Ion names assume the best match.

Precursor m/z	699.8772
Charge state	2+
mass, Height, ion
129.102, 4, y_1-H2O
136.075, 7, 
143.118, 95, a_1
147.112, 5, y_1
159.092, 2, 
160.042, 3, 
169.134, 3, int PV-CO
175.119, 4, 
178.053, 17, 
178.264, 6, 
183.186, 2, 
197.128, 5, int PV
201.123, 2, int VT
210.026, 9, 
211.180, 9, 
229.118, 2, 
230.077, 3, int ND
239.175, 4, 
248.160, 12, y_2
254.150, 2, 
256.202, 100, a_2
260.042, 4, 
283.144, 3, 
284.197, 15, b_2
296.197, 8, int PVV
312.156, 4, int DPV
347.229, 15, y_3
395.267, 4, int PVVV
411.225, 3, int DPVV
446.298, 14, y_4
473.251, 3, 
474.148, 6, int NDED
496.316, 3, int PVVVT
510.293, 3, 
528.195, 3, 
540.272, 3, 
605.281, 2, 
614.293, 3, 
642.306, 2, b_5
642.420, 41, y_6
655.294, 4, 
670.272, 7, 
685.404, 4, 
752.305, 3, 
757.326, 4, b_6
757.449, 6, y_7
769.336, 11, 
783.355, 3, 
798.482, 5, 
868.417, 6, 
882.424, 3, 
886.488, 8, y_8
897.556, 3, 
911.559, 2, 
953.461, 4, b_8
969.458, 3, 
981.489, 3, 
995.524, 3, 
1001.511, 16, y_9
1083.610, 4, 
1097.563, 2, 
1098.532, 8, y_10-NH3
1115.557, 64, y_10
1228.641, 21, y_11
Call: [Carbamidomethyl]-LLNDEDPVVVTK
Match confidence: likely

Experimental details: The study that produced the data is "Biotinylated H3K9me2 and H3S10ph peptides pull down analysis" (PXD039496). Source organism: Mus musculus. Mouse spermatogonial stem cells were differentiated in vitro for 48 h by co-culture with testicular somatic cells, and lysates were used for pull-down with biotinylated histone H3 peptides. Unmodified H3, H3K9me2 and H3S10ph peptide baits (three replicates each) were compared to identify modification-specific binding proteins. Conditions of this sample: strain: EGFP-SSC cell line; material: spermatogonial stem cell lysate; time: 48 h differentiation co-culture; extract: biotin-streptavidin peptide pull-down, on-bead digest. Peptides were generated by digestion with trypsin. The experiment used Orbitrap Fusion Lumos as its mass spectrometer. The peak lists were processed by MaxQuant, which moves fragments of known charge to their 1+ m/z.